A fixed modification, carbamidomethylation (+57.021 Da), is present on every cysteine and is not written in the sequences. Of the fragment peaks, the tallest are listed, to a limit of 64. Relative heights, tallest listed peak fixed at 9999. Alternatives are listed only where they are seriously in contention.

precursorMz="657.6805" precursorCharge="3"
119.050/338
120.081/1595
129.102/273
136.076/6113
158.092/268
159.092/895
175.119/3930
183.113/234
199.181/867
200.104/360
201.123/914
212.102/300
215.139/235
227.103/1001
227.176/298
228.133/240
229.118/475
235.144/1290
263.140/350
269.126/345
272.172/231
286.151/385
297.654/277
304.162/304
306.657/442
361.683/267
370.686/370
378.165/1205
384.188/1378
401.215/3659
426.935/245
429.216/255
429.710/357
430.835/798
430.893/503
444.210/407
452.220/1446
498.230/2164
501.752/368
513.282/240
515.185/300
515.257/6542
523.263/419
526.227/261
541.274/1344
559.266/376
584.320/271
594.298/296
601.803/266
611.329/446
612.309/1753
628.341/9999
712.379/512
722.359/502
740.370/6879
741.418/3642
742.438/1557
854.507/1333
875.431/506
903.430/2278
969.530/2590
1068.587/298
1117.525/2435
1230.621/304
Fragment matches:
| m/z | ion |
|---|---|
| 175.119 | y1 +R |
| 304.162 | y2 +E |
| 401.215 | y3 +P |
| 515.257 | y4 +N |
| 628.341 | y5 +L |
| 741.418 | y6 +L |
| 854.507 | y7 +L |
| 969.530 | y8 +D |
| 1068.587 | y9 +V |
| 286.151 | b2 +ER |
| 541.274 | b5 +SPA |
| 612.309 | b6 +A |
| 306.657 | b6++ |
| 740.370 | b7 +Q |
| 370.686 | b7++ |
| 903.430 | b8 +Y |
| 452.220 | b8++ |
| 501.752 | b9++ +V |
| 1117.525 | b10 +D |
| 559.266 | b10++ |
| 1230.621 | b11 +L |
| 158.092 | y1-NH3 |
| 384.188 | y3-NH3 |
| 498.230 | y4-NH3 |
| 269.126 | b2-NH3 |
| 523.263 | b5-H2O |
| 594.298 | b6-H2O |
| 297.654 | b6-H2O++ |
| 722.359 | b7-H2O |
| 361.683 | b7-H2O++ |
| 875.431 | a8 |
| 199.181 | int. LL-CO |
| 200.104 | int. AQ |
| 201.123 | int. DL-CO |
| 212.102 | int. NP |
| 227.103 | int. PE |
| 227.176 | int. LL |
| 228.133 | int. LN |
| 229.118 | int. DL |
| 235.144 | int. YV-CO |
| 263.140 | int. YV |
| 378.165 | int. YVD |
| 136.076 | imm. Y |
Proposed peptide: ERSPAAQYVDLLLNPER [0.99]
PTMs: none
Molecular formula: C86H139N25O28
Theoretical neutral mass: 1970.0221 Da
Error: -1.3 ppm
Matched intensity: 87%
Bonds covered: 13 of 16
Protein: ERO1-like protein beta (ERO1B, Q86YB8)
Position in protein: 170-186
Neutral mass: 1970.020 Da
Order taken from the database: E1-R2, S3-A5

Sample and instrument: Biological source: Homo sapiens. The fragmentation method was HCD.